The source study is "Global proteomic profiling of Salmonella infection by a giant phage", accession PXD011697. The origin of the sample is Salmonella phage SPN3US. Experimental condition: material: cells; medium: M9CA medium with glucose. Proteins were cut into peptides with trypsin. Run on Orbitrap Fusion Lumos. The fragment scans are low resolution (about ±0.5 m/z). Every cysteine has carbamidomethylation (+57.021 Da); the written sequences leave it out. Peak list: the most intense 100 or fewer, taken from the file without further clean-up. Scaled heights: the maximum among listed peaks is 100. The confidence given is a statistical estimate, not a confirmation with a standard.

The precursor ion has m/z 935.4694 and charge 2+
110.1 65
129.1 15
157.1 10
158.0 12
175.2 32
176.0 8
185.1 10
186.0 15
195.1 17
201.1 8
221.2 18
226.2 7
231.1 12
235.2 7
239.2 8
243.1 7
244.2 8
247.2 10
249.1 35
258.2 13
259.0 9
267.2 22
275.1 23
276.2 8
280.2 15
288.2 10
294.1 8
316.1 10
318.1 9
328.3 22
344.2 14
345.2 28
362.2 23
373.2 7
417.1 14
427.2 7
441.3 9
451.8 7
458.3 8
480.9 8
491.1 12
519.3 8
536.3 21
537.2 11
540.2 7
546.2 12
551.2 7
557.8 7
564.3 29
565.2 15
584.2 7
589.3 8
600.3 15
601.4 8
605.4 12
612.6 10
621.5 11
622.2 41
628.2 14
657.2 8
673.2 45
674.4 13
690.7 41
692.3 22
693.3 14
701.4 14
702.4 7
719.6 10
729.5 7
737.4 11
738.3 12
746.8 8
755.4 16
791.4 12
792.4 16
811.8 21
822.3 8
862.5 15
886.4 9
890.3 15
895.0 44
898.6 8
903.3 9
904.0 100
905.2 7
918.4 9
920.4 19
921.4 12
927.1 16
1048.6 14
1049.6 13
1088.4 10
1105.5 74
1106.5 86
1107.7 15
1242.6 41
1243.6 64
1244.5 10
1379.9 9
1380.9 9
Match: M[Oxidation]TIEHHGQEVSFIGLR
Probability correct: 0.99
Monoisotopic mass: 1868.9203 Da
Mass error: +2.1 ppm
Share of listed intensity explained: 35%
Order not fixed by the main ion series: M1-T2
Fragment ions: 110.1 immonium H, 157.1 y1-H2O+, 158.0 y1-NH3+, 175.2 y1+, 231.1 b2-H2O+, 249.1 b2+, 288.2 y2+, 344.2 b3-H2O+, 345.2 y3+, 362.2 b3+, 451.8 y8-H2O++, 458.3 y4+, 491.1 b4+, 540.2 b9++, 600.3 a5+, 605.4 y5+, 622.2 y11++, 628.2 b5+, 690.7 y12++, 692.3 y6+, 791.4 y7+, 822.3 b7+, 920.4 y8+, 921.4 y8+ iso1, 1048.6 y9+, 1105.5 y10+, 1242.6 y11+